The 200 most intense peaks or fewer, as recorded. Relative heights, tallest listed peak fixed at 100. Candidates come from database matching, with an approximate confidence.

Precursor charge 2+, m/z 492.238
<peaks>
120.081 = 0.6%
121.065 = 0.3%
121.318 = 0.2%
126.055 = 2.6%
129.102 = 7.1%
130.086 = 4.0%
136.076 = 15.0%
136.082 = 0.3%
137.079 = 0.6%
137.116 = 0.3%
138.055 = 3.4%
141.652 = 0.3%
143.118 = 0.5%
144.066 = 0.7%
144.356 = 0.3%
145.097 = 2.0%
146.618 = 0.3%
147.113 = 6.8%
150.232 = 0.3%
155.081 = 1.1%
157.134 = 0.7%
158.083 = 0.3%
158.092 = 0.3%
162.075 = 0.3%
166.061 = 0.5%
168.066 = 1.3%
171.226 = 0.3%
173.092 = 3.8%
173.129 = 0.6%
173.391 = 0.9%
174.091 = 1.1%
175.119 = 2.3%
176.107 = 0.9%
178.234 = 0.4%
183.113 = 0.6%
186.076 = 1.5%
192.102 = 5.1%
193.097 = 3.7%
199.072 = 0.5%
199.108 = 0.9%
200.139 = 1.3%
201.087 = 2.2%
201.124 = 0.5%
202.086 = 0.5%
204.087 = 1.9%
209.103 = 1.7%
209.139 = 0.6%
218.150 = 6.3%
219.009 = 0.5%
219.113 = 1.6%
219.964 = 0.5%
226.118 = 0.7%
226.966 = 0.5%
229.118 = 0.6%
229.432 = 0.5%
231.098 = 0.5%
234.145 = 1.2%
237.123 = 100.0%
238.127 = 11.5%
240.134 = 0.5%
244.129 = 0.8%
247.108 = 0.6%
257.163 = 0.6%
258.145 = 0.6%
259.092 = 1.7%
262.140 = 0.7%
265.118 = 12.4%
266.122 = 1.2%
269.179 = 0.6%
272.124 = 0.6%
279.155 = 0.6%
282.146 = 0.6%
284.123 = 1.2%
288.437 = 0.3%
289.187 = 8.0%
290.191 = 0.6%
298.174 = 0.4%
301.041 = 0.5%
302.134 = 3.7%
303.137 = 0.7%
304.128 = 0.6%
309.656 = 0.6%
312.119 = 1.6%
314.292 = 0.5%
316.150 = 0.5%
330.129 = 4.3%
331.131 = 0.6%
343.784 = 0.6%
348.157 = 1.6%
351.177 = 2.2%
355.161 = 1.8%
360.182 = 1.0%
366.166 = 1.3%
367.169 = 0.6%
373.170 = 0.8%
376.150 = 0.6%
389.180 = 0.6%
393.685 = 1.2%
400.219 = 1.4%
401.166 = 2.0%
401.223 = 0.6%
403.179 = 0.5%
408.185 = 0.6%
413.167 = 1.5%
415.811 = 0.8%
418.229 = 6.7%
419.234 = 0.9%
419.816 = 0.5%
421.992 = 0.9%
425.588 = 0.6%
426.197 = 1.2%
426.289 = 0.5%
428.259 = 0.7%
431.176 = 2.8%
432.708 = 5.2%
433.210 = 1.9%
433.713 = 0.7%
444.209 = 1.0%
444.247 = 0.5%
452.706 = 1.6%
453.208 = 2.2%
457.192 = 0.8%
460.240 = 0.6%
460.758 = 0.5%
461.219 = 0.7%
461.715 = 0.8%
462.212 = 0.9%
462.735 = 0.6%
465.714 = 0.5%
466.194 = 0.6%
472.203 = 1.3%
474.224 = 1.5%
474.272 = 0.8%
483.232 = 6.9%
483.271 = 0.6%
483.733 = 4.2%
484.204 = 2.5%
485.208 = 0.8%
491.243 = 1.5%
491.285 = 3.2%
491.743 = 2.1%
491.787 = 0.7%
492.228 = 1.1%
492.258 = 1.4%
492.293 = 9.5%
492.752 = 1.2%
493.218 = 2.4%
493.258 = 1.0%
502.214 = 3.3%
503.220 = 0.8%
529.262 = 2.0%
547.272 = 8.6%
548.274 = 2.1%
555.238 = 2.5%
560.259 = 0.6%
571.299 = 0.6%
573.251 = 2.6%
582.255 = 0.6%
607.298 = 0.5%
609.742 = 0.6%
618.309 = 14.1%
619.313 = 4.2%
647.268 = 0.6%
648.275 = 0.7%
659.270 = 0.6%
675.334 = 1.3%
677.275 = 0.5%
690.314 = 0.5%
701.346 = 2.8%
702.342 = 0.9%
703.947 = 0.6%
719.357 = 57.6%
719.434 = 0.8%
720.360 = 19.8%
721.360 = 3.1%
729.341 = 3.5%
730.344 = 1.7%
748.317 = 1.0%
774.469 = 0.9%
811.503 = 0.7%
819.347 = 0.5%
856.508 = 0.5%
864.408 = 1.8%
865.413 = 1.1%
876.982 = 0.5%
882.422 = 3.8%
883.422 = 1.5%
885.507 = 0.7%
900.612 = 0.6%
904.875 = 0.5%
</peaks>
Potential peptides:
- TYTAEEAAK [0.99]
Mods: none | Elemental formula: C42H66N10O17 | Matched intensity: 73% | Order not fixed by the main ion series: none
Interpreted peaks: 237.123 is a2, 719.357 is y7, 720.360 is y7 isotope, 136.076 is immonium Y, 618.309 is y6, 265.118 is b2, 238.127 is a2 isotope, 547.272 is y5, 289.187 is y3, 129.102 is y1-H2O, 483.232 is p-H2O++, 147.113 is y1, 418.229 is y4, 218.150 is y2, 432.708 is y8-H2O++, 330.129 is internal AEE, 619.313 is y6 isotope, 483.733 is p-H2O++ isotope, 130.086 is y1-NH3, 173.092 is internal TA, 882.422 is y8, 302.134 is internal TAE, 721.360 is y7 2nd isotope, 701.346 is y7-H2O, 431.176 is internal TAEE, 351.177 is y7-H2O++, 201.087 is internal AE, 548.274 is y5 isotope, 529.262 is y5-H2O, 401.166 is internal AEEA, 145.097 is internal TA-CO, 433.210 is y8-H2O++ isotope, 864.408 is y8-H2O, 259.092 is internal EE, 312.119 is internal AEE-H2O, 348.157 is b3-H2O, 883.422 is y8 isotope, 400.219 is y4-H2O, 200.139 is y2-H2O, 366.166 is b3, 266.122 is b2 isotope, 284.123 is internal TAE-H2O, 155.081 is internal TA-H2O, 865.413 is y8-H2O isotope, 360.182 is y7++, 748.317 is b7-H2O, 419.234 is y4 isotope, 433.713 is y8-H2O++ 2nd isotope, 303.137 is internal TAE isotope, 272.124 is internal EAA, 290.191 is y3 isotope, 247.108 is b2-H2O, 137.079 is immonium Y isotope, 331.131 is internal AEE isotope, 309.656 is y6++, 401.223 is y4-H2O isotope, 367.169 is b3 isotope, 819.347 is b8-H2O, 201.124 is y2-NH3, 677.275 is b6-H2O, 231.098 is internal EE-CO

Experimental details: The sample was digested using trypsin. Instrument: Orbitrap Fusion, HCD.